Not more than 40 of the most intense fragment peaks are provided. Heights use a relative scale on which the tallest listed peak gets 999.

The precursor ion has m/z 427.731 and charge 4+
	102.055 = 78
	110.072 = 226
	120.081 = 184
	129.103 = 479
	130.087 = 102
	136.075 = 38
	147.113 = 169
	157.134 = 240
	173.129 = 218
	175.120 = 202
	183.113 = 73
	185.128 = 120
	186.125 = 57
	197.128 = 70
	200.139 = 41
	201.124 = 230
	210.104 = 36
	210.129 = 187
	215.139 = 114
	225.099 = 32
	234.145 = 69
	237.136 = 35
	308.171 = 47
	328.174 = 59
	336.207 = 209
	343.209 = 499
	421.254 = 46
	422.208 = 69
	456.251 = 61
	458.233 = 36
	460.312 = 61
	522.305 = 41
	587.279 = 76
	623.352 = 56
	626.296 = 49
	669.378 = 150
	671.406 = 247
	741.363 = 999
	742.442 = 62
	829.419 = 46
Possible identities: {"IEVHSLSIGGKEDPAR": "90%"}
Formula: C73H122N22O25
Theoretical neutral mass: 1706.8951 Da
Explained intensity: 22%
From protein: L-arabinose isomerase (araA, P94523)
Position in protein: 362-377
Observed mass: 1706.895 Da
Order not shown by the fragments: I1-I8, G9-K11, P14-A15
Interpreted peaks:
m/z 343.209: y3+
m/z 110.072: imm H
m/z 175.120: y1+
m/z 215.139: a2+
m/z 102.055: imm E
m/z 587.279: y5+
m/z 829.419: y8+
m/z 458.233: y4+

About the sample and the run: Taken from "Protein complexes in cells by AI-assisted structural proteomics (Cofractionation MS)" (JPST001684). The sample was taken from Bacillus subtilis subsp. subtilis str. 168. Experimental condition: strain: 168. Protein digestion was performed with trypsin. The instrument was Q Exactive.